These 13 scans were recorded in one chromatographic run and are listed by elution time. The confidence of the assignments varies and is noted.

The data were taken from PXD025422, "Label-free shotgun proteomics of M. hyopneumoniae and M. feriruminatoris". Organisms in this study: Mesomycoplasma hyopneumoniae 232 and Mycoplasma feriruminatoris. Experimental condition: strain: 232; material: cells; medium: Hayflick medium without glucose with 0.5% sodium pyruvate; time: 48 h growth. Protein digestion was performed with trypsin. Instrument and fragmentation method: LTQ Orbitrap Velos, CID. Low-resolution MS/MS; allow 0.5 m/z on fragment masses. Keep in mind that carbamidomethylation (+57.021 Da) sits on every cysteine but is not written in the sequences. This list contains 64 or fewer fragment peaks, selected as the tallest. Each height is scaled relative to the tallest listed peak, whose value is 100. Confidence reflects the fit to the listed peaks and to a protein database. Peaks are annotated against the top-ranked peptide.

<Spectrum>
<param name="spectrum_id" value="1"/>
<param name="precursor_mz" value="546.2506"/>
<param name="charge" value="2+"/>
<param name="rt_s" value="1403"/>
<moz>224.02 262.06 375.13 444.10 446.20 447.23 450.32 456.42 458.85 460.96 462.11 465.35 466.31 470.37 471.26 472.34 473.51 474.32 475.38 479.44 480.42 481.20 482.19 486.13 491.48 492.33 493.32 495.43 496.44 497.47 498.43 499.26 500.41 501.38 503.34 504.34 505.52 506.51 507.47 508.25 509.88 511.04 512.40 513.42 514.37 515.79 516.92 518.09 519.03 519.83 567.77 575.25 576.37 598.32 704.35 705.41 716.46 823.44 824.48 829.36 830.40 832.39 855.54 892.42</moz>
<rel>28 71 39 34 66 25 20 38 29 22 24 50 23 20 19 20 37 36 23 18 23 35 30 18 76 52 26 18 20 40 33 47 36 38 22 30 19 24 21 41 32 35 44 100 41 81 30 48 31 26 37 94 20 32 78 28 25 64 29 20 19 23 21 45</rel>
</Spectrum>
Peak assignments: 262.06 [y2], 375.13 [y3], 446.20 [y4], 575.25 [y5], 704.35 [y6], 832.39 [y7], 447.23 [y4 isotope], 576.37 [y5 isotope], 705.41 [y6 isotope]
Peptide matches: {"SGN[+0.9840]QEEAISR": 0.90, "SGNQ[+0.9840]EEAISR": 0.05}
Localization is not certain.

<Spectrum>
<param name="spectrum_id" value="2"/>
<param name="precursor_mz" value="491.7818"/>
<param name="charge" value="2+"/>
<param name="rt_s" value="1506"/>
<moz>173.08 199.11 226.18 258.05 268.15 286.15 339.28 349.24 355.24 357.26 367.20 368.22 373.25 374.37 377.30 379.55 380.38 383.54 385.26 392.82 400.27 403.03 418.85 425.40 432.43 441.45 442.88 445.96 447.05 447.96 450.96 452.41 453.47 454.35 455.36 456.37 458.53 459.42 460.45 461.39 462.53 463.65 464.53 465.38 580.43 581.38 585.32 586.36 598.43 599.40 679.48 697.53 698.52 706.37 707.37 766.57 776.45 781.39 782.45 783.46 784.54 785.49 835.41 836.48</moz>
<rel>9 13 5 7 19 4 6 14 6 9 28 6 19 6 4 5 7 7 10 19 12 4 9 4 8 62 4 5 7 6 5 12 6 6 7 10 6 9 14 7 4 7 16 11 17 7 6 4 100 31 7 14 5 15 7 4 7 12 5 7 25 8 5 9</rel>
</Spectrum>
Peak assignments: 373.25 [y3], 598.43 [y5], 697.53 [y6], 349.24 [y6++], 784.54 [y7], 392.82 [y7++], 441.45 [y8++], 199.11 [b2], 286.15 [b3], 385.26 [b4], 836.48 [b8], 418.85 [b8++], 355.24 [y3-H2O], 580.43 [y5-H2O], 766.57 [y7-H2O], 432.43 [y8-H2O++], 268.15 [b3-H2O], 367.20 [b4-H2O], 357.26 [a4], 454.35 [a5], 368.22 [b4-H2O isotope], 374.37 [y3 isotope], 599.40 [y5 isotope], 698.52 [y6 isotope], 785.49 [y7 isotope]
Peptide matches: {"TPSVPKPEK": 0.99}

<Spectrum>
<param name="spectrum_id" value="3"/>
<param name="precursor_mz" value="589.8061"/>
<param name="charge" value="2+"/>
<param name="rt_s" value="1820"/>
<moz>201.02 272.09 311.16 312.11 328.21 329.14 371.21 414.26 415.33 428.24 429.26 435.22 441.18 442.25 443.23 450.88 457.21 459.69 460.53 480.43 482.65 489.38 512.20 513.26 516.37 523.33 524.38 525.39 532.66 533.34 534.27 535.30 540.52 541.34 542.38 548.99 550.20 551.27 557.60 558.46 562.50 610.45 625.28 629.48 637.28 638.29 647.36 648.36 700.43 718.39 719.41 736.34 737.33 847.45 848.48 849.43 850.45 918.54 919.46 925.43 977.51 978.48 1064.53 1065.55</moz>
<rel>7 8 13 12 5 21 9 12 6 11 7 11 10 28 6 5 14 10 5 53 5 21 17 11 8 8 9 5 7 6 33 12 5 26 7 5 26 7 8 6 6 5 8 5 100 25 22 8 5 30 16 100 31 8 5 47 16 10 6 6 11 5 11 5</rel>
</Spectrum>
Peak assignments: 435.22 [y4], 550.20 [y5], 637.28 [y6], 736.34 [y7], 849.43 [y8], 977.51 [y9], 489.38 [y9++], 1064.53 [y10], 532.66 [y10++], 201.02 [b2], 329.14 [b3], 442.25 [b4], 541.34 [b5], 480.43 [y9-H2O++], 311.16 [b3-H2O], 523.33 [b5-H2O], 610.45 [b6-H2O], 414.26 [a4], 443.23 [b4 isotope], 542.38 [b5 isotope], 551.27 [y5 isotope], 638.29 [y6 isotope], 737.33 [y7 isotope], 850.45 [y8 isotope], 978.48 [y9 isotope], 1065.55 [y10 isotope]
Peptide matches: {"ISQIVSDSSNK picked at isotope +1": 0.99}

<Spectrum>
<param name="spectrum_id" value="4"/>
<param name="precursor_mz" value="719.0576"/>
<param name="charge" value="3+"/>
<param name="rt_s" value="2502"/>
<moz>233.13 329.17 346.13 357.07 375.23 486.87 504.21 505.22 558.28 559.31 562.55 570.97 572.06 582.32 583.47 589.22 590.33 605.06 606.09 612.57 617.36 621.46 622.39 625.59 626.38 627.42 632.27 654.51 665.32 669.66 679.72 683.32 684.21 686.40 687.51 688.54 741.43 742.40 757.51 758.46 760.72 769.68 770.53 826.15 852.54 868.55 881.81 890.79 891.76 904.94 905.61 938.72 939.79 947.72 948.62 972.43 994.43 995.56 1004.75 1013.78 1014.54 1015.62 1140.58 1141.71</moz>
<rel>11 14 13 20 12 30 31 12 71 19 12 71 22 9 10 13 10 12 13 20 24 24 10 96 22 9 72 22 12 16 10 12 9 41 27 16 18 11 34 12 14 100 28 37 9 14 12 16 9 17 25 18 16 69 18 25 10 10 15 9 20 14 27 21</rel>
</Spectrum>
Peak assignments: 346.13 [y3], 558.28 [y5], 686.40 [y6], 757.51 [y7], 972.43 [y9], 486.87 [y9++], 1140.58 [y11], 570.97 [y11++], 621.46 [y12++], 769.68 [y15++], 826.15 [y16++], 890.79 [y17++], 947.72 [y18++], 632.27 [y18+++], 375.23 [b3], 504.21 [b4], 617.36 [b5], 1014.54 [b9], 904.94 [b17++], 1004.75 [b19++], 329.17 [y3-NH3], 233.13 [a2], 505.22 [b4 isotope], 559.31 [y5 isotope], 758.46 [y7 isotope], 1015.62 [b9 isotope], 1141.71 [y11 isotope]
Peptide matches: {"FINEIKPATPASQAKPDQAK picked at isotope +1": 0.99}

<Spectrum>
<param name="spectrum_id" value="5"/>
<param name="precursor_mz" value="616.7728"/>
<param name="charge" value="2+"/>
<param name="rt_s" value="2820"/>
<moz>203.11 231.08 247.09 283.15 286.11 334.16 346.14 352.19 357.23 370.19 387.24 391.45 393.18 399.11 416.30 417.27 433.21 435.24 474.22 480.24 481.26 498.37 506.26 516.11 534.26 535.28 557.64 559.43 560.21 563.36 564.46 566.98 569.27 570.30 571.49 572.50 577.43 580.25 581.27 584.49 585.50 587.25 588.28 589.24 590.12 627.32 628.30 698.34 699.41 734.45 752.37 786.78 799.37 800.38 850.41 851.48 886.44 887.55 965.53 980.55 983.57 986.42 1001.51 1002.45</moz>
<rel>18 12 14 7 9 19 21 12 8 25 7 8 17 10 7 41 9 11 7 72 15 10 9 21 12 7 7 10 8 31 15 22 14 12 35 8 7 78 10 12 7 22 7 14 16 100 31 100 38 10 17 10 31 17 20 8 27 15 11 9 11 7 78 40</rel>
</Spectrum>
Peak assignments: 393.18 [y3], 480.24 [y4], 627.32 [y5], 698.34 [y6], 799.37 [y7], 886.44 [y8], 1001.51 [y9], 566.98 [y10++], 231.08 [b2], 346.14 [b3], 433.21 [b4], 534.26 [b5], 752.37 [b7], 986.42 [b9], 587.25 [b6-H2O], 203.11 [a2], 506.26 [a5], 577.43 [a6], 481.26 [y4 isotope], 628.30 [y5 isotope], 699.41 [y6 isotope], 800.38 [y7 isotope], 887.55 [y8 isotope], 1002.45 [y9 isotope]
Peptide matches: {"VMDSTAFSM[+15.9949]AR picked at isotope +1": 0.90}

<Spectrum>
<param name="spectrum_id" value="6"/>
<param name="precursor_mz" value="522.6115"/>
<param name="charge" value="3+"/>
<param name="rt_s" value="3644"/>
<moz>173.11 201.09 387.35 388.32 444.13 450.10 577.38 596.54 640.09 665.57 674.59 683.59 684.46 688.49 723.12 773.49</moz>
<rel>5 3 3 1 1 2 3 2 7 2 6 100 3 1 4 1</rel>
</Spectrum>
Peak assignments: 577.38 [y5], 773.49 [y7], 387.35 [y7++], 640.09 [y11++], 683.59 [y12++], 201.09 [b2], 674.59 [y12-H2O++], 173.11 [a2]
Peptide matches: {"SLSSDRFPVTSLEK": 0.90}

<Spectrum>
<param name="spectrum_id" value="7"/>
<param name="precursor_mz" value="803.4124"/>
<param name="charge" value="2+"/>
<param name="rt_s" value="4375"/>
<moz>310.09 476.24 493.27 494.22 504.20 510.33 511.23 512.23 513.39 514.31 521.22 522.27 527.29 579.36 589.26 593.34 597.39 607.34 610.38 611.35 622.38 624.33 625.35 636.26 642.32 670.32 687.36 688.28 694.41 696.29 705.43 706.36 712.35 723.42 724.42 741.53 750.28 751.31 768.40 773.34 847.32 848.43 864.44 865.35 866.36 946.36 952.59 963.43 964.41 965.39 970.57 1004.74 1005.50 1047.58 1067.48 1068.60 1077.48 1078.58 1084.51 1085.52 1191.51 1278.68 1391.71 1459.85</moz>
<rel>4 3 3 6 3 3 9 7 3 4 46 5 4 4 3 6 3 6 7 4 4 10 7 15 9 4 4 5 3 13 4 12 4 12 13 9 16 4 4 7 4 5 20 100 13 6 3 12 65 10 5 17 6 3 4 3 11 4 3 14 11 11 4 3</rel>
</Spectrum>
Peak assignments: 521.22 [y4], 636.26 [y5], 751.31 [y6], 865.35 [y7], 964.41 [y8], 1077.48 [y9], 1191.51 [y10], 1391.71 [y12], 696.29 [y12++], 642.32 [b6], 741.53 [b7], 970.57 [b9], 1085.52 [b10], 504.20 [y4-NH3], 847.32 [y7-H2O], 946.36 [y8-H2O], 511.23 [b5-H2O], 624.33 [b6-H2O], 723.42 [b7-H2O], 724.42 [b7-NH3], 952.59 [b9-H2O], 1067.48 [b10-H2O], 1278.68 [y11 or b12-H2O], 522.27 [y4 isotope], 866.36 [y7 isotope], 965.39 [y8 isotope], 1078.58 [y9 isotope]
Peptide matches: {"LTLSNLVNN[+0.9840]DPNYK": 0.55, "LTLSNLVN[+0.9840]NDPNYK": 0.45}
Localization is not certain.

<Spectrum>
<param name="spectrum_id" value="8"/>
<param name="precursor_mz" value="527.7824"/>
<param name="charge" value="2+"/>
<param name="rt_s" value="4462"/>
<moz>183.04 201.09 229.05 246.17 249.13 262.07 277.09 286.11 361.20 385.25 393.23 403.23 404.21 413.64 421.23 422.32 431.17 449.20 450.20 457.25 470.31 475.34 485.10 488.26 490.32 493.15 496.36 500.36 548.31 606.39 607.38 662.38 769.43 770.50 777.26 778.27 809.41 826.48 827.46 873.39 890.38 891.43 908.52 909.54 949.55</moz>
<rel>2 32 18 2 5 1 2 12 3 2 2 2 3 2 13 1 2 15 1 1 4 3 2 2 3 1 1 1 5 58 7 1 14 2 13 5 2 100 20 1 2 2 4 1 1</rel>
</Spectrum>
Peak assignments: 246.17 [y2], 393.23 [y3], 606.39 [y5], 769.43 [y6], 826.48 [y7], 470.31 [y8++], 229.05 [b2], 286.11 [b3], 449.20 [b4], 548.31 [b5], 908.52 [b8], 490.32 [y4-NH3], 891.43 [b8-NH3], 201.09 [a2], 421.23 [a4], 450.20 [b4 isotope], 607.38 [y5 isotope], 770.50 [y6 isotope], 827.46 [y7 isotope], 909.54 [b8 isotope]
Peptide matches: {"DLGYVNFVK": 0.99}

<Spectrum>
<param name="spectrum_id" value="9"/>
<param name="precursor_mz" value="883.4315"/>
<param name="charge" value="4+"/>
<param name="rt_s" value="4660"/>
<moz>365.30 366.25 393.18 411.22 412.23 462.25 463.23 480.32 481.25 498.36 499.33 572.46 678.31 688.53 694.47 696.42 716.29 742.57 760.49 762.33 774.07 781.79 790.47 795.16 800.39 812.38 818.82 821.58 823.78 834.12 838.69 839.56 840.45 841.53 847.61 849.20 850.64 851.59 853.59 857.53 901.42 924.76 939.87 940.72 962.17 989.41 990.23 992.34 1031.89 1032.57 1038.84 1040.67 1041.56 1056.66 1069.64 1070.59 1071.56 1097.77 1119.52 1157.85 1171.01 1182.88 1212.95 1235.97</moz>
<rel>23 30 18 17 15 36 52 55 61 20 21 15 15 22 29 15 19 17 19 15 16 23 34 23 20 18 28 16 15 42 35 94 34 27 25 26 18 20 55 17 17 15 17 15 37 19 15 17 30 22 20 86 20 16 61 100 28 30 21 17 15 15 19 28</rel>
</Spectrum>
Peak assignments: 716.29 [y6], 901.42 [y8], 790.47 [y15++], 834.12 [y16++], 992.34 [y19++], 1040.67 [y20++], 1097.77 [y21++], 1171.01 [y22++], 1235.97 [y23++], 962.17 [y27+++], 760.49 [b7], 847.61 [b8]
Peptide matches: {"FATDIVISNVEFNPSQTSGGHNQGQGQGQDLQR picked at isotope +1": 0.65, "FATDIVISN[+0.9840]VEFNPSQTSGGHNQGQGQGQDLQR": 0.05, "FATDIVISNVEFNPSQTSGGHN[+0.9840]QGQGQGQDLQR": 0.05}
The 1 Da shift has two readings: isotope or deamidation.

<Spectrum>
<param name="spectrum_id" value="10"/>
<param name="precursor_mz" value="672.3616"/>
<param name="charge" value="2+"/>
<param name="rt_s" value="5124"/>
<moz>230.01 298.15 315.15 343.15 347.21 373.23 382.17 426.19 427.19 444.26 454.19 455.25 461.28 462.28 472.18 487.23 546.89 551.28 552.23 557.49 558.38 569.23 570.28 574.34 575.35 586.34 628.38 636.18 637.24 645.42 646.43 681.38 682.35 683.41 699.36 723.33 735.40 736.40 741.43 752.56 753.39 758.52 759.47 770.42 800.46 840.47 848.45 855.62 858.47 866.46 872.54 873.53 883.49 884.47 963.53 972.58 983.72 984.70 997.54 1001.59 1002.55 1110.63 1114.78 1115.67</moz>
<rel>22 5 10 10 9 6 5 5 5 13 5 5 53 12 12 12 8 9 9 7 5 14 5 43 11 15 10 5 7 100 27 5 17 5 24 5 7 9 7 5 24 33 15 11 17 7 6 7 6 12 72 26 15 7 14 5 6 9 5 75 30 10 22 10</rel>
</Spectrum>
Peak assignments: 347.21 [y3], 461.28 [y4], 574.34 [y5], 645.42 [y6], 758.52 [y7], 872.54 [y8], 1001.59 [y9], 1114.78 [y10], 230.01 [b2], 343.15 [b3], 472.18 [b4], 586.34 [b5], 699.36 [b6], 770.42 [b7], 883.49 [b8], 997.54 [b9], 628.38 [y6-NH3], 741.43 [y7-NH3], 983.72 [y9-H2O], 454.19 [b4-H2O], 455.25 [b4-NH3], 569.23 [b5-NH3], 681.38 [b6-H2O], 682.35 [b6-NH3], 753.39 [b7-NH3], 866.46 [b8-NH3], 315.15 [a3], 444.26 [a4 or y4-NH3], 462.28 [y4 isotope], 570.28 [b5-NH3 isotope], 575.35 [y5 isotope], 646.43 [y6 isotope], 683.41 [b6-NH3 isotope], 759.47 [y7 isotope], 873.53 [y8 isotope], 884.47 [b8 isotope], 1002.55 [y9 isotope], 1115.67 [y10 isotope]
Peptide matches: {"NN[+0.9840]IENLAINSLK": 0.55, "N[+0.9840]NIENLAINSLK": 0.40}
Localization is not certain.

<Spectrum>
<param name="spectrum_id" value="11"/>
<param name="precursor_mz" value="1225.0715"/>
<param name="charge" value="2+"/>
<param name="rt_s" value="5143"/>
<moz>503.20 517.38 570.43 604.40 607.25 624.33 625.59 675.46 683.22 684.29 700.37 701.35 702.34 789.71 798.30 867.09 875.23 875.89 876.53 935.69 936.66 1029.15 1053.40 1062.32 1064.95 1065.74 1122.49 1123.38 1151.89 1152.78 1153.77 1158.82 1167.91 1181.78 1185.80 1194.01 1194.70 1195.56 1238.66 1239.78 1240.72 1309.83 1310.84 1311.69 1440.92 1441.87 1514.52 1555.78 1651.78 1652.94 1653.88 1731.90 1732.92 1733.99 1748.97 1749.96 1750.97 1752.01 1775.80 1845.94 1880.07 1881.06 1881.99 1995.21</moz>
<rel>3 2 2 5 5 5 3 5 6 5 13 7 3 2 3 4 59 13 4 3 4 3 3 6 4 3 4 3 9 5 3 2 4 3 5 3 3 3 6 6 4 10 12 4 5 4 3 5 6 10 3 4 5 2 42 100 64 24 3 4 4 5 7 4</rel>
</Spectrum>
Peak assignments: 517.38 [y4], 604.40 [y5], 675.46 [y6], 935.69 [y8], 1151.89 [y10], 1238.66 [y11], 1309.83 [y12], 1440.92 [y13], 1555.78 [y14], 1652.94 [y15], 1749.96 [y16], 875.23 [y16++], 1881.06 [y17], 1062.32 [y19++], 700.37 [b5], 1845.94 [b16], 1731.90 [y16-H2O], 1732.92 [y16-NH3], 876.53 [b7-H2O], 1122.49 [b9-H2O], 1194.70 [b10-NH3], 701.35 [b5 isotope], 1123.38 [b9-H2O isotope], 1152.78 [y10 isotope], 1195.56 [b10-NH3 isotope], 1239.78 [y11 isotope], 1441.87 [y13 isotope], 1653.88 [y15 isotope], 1733.99 [y16-NH3 isotope], 1750.97 [y16 isotope], 1881.99 [y17 isotope]
Peptide matches: {"YYQNMPPN[+0.9840]MASSEFLASEIQK": 0.45, "YYQN[+0.9840]MPPNMASSEFLASEIQK": 0.40, "YYQ[+0.9840]NMPPNMASSEFLASEIQK": 0.05}

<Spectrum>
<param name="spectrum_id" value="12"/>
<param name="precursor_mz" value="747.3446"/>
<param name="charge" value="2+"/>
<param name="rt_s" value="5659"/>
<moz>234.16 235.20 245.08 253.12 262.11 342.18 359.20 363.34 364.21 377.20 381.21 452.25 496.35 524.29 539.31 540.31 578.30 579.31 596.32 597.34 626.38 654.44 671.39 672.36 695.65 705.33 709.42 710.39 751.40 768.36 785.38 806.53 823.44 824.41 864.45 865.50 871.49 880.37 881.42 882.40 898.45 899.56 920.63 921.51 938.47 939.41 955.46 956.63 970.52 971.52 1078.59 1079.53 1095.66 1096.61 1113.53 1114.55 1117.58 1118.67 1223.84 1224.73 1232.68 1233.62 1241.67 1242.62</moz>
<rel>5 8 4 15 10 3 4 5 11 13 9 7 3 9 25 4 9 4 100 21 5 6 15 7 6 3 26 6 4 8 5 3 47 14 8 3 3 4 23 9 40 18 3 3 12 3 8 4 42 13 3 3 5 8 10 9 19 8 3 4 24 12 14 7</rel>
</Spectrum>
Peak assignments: 253.12 [y2], 381.21 [y3], 452.25 [y4], 539.31 [y5], 596.32 [y6], 709.42 [y7], 823.44 [y8], 970.52 [y9], 1117.58 [y10], 1232.68 [y11], 262.11 [b2], 377.20 [b3], 524.29 [b4], 671.39 [b5], 785.38 [b6], 898.45 [b7], 955.46 [b8], 1113.53 [b10], 1241.67 [b11], 235.20 [y2-H2O], 364.21 [y3-NH3], 578.30 [y6-H2O], 245.08 [b2-NH3], 359.20 [b3-H2O], 654.44 [b5-NH3], 768.36 [b6-NH3], 880.37 [b7-H2O], 881.42 [b7-NH3], 938.47 [b8-NH3], 1095.66 [b10-H2O], 1096.61 [b10-NH3], 1224.73 [b11-NH3], 234.16 [a2], 496.35 [a4], 540.31 [y5 isotope], 597.34 [y6 isotope], 672.36 [b5 isotope], 710.39 [y7 isotope], 824.41 [y8 isotope], 882.40 [b7-NH3 isotope], 899.56 [b7 isotope], 939.41 [b8-NH3 isotope], 956.63 [b8 isotope], 971.52 [y9 isotope], 1114.55 [b10 isotope], 1118.67 [y10 isotope], 1233.62 [y11 isotope], 1242.62 [b11 isotope]
Peptide matches: {"NFDFFNIGSAQPH": 0.99}

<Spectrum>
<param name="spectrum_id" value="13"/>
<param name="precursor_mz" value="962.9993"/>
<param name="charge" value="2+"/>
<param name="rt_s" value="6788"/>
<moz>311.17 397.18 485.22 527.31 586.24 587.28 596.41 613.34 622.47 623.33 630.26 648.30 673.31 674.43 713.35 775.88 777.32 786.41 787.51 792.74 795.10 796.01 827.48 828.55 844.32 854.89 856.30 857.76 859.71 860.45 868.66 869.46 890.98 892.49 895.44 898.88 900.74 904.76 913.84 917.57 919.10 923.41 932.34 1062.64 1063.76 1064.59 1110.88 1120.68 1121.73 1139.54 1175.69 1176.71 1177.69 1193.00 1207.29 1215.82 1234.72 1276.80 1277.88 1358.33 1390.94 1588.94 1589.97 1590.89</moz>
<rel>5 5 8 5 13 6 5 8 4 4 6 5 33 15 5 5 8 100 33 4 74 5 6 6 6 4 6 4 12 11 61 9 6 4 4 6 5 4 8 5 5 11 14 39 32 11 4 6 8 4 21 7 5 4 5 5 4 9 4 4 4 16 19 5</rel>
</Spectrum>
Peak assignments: 485.22 [y3], 586.24 [y4], 673.31 [y5], 786.41 [y6], 1062.64 [y8], 1175.69 [y9], 1276.80 [y10], 1390.94 [y11], 1588.94 [y13], 795.10 [y13++], 868.66 [y14++], 648.30 [b6], 932.34 [y7-NH3], 859.71 [y14-H2O++], 630.26 [b6-H2O], 844.32 [b8-H2O], 1120.68 [b10-H2O], 1234.72 [b11-NH3], 587.28 [y4 isotope], 674.43 [y5 isotope], 787.51 [y6 isotope], 1063.76 [y8 isotope], 1176.71 [y9 isotope], 1277.88 [y10 isotope], 1589.97 [y13 isotope]
Peptide matches: {"TSFPTNTLLYLSTFYR picked at isotope +1": 0.99}